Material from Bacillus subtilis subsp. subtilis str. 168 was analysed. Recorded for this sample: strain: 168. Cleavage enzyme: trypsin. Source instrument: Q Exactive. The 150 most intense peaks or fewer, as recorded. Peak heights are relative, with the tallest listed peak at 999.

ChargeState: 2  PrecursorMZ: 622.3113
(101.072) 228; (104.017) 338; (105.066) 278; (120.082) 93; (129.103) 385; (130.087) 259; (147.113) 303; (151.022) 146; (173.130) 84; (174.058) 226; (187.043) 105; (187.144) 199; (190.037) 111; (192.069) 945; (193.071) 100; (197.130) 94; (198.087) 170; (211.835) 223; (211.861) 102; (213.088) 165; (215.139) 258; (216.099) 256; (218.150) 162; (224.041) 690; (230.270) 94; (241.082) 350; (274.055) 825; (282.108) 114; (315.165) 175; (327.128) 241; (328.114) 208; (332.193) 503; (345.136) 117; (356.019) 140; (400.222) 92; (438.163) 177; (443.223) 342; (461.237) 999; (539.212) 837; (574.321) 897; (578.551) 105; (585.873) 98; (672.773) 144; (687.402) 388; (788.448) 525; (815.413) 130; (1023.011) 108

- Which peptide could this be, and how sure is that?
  {"[-17.0265]-QESQTLIENAK": "99%"}

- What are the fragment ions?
  461.237 y4; 574.321 y5; 539.212 b5-H2O; 788.448 y7; 332.193 y3; 687.402 y6; 129.103 y1-H2O; 241.082 b2; 443.223 y4-H2O; 147.113 y1; 130.087 y1-NH3; 215.139 int TL; 216.099 int SQ; 101.072 Q immonium; 328.114 b3; 187.144 int TL-CO; 438.163 b4-H2O; 315.165 y3-NH3; 198.087 int SQ-H2O; 213.088 a2; 218.150 y2; 197.130 int TL-H2O

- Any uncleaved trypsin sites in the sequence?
  There are none.

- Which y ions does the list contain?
  y1, y2, y3, y4, y5, y6 and y7.

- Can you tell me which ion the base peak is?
  It is y4 at m/z 461.237: the last 4 residues (ENAK), charge 1+.

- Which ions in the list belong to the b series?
  b2 and b3.